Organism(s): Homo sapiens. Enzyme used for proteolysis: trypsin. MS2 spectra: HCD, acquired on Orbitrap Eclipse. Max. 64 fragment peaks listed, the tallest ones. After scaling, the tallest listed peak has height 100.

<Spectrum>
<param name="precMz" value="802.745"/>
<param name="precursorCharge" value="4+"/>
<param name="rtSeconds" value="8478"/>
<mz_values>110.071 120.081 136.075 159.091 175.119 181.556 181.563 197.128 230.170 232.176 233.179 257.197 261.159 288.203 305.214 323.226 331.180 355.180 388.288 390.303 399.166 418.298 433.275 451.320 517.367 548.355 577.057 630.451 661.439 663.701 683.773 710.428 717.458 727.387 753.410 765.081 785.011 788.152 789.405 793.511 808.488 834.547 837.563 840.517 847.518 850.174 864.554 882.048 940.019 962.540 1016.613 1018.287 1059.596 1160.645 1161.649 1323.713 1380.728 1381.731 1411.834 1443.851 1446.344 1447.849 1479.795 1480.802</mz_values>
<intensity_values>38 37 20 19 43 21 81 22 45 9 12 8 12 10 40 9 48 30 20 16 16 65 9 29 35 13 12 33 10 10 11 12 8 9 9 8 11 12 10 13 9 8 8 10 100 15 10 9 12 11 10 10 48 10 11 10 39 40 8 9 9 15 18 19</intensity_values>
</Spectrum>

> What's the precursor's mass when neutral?
In daltons, 3206.951, from (m/z − 1.00728) × 4.

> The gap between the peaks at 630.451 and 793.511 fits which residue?
Gap of 163.060 observed, consistent with residue mass 163.063 for tyrosine (Y).

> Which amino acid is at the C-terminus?
R (arginine).

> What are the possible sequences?
(tmtpro)-IVLYAK(tmtpro)K(tmtpro)VGYTPDWIFLLR
Certainty: 99%

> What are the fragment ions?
{"175.119": "y1", "288.203": "y2", "548.355": "y4", "661.439": "y5", "847.518": "y6", "962.540": "y7", "1059.596": "y8", "1160.645": "y9", "1323.713": "y10", "1380.728": "y11", "1479.795": "y12", "418.298": "b1", "517.367": "b2", "630.451": "b3", "793.511": "b4", "864.554": "b5", "577.057": "b7^3", "390.303": "a1", "261.159": "internal-IF", "399.166": "internal-PDW", "120.081": "imm F", "136.075": "imm Y", "159.091": "imm W", "305.214": "tag ion", "1161.649": "y9+i", "1381.731": "y11+i", "1480.802": "y12+i"}

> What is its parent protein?
Clathrin heavy chain 2 (CLTCL1, P53675), residues 501 to 519 (not unique: other genes encoding it, 1).

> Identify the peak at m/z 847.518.
Ion y6 is the peak at m/z 847.518: the last 6 residues (WIFLLR), charge 1+.